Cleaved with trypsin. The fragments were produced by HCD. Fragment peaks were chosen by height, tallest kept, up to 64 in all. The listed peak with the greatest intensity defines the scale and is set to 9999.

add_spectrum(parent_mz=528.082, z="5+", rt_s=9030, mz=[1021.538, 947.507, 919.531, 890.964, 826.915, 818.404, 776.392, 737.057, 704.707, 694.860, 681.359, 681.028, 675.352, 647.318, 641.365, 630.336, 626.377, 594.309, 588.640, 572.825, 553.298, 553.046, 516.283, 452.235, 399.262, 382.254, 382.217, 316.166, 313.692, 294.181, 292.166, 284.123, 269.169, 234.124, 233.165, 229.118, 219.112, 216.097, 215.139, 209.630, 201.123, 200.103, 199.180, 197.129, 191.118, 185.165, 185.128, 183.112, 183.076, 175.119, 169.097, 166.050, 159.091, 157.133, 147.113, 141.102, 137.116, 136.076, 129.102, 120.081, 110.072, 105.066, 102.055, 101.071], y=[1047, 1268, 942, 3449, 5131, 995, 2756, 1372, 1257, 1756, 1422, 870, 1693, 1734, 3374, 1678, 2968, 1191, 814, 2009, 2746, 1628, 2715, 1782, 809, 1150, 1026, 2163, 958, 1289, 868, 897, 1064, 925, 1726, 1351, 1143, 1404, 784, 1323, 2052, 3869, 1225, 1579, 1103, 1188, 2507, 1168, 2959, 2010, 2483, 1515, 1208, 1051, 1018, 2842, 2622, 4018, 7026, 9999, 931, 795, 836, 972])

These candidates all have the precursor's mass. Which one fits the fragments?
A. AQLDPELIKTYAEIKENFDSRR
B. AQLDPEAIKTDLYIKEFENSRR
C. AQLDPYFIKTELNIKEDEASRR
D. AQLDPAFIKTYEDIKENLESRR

D
Matched b and y fragment ions: 5 for A, 5 for B, 5 for C and 17 for D.

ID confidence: 0.99
Peaks accounted for: Q immonium at 101.071; E immonium at 102.055; F immonium at 120.081; Y immonium at 136.076; int(PA-CO) at 141.102; int(PA) at 169.097; y1 at 175.119; b2-NH3 at 183.076; int(AF-CO) at 191.118; b2 at 200.103; int(LD-CO) at 201.123; y3^2 at 209.630; int(AF) at 219.112; int(LD) at 229.118; int(DPA) at 284.123; int(PAF) at 316.166; y9^3 at 382.217; y7^2 at 452.235; y8^2 at 516.283; y9^2 at 572.825; y14^3 at 594.309; y10^2 at 630.336; y16^3 at 681.028; y16^3+i at 681.359; y11^2 at 694.860; y17^3 at 704.707; y18^3 at 737.057; y12^2 at 776.392; y13-NH3^2 at 818.404; y13^2 at 826.915; y14^2 at 890.964; y15^2 at 947.507